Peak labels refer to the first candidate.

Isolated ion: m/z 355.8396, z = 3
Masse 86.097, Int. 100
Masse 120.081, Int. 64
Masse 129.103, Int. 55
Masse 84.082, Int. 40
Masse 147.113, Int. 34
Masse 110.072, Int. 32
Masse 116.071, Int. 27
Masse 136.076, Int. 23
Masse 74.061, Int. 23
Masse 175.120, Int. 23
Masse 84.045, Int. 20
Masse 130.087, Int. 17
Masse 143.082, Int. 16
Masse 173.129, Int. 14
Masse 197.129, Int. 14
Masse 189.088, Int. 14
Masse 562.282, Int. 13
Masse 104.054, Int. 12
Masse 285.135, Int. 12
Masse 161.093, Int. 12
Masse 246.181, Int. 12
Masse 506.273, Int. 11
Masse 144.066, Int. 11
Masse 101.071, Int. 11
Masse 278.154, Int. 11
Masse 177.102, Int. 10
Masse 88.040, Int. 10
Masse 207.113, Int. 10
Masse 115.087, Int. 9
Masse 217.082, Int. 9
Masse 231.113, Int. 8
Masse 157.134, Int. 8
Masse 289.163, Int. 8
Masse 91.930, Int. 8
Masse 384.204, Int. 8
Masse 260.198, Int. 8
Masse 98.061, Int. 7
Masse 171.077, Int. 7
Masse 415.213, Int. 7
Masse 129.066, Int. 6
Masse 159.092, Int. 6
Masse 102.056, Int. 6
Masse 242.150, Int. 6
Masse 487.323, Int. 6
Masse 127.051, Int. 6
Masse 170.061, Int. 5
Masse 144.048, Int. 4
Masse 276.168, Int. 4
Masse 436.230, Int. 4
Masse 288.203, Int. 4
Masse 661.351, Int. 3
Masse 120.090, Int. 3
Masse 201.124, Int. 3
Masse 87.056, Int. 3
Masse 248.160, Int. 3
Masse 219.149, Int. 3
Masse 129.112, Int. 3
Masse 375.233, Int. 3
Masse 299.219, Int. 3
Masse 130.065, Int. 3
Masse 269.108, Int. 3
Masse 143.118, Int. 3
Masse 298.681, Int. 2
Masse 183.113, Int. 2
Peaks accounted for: 74.061 -> y1^2+, 84.082 -> immonium K-NH3, 88.040 -> immonium D, 104.054 -> immonium M, 110.072 -> immonium H, 120.081 -> immonium F, 129.103 -> y1-H2O, 130.087 -> y1-NH3, 147.113 -> y1, 161.093 -> a2, 171.077 -> b2-H2O, 189.088 -> b2, 278.154 -> y2, 384.204 -> internal VFH, 415.213 -> y3, 562.282 -> y4, 661.351 -> y5
Peptide call: STDTVFHMK [0.99]
Elemental formula: C46H72N12O15S; Explained intensity: 43%; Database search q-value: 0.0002; Species: Mus musculus; Observed mass: 1064.497 Da; Order not shown by the fragments: S1-T2, D3-T4

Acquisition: Sample from Mus musculus. Sample details: strain: GAN-KP gastric cancer cells; material: extracellular vesicles from conditioned medium. Peptides were generated by digestion with trypsin. Instrument for these spectra: Q Exactive.